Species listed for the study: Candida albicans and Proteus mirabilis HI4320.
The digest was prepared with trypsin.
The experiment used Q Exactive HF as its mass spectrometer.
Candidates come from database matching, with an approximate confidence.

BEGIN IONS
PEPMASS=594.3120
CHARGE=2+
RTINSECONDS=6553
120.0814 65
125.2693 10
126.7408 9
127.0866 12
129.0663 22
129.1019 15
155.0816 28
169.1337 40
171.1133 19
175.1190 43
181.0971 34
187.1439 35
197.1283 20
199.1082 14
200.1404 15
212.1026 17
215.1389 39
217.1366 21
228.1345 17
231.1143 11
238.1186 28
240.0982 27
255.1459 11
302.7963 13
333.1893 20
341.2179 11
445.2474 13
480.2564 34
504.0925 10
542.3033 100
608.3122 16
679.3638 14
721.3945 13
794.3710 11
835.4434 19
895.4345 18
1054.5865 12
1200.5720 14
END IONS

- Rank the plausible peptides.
  1. [-17.0265]-QQLNLQFGTR - 0.99

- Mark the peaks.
  imm F (120.0814); y1 (175.1190); a2 (212.1026); b2 (240.0982); y3 (333.1893); internal-LNL (341.2179); y4 (480.2564); y5 (608.3122); y6 (721.3945); y7 (835.4434); b8-17 (895.4345)

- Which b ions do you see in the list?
  b2.

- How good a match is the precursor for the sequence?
  With a calculated m/z of 594.3120, the error comes to 0.0 ppm.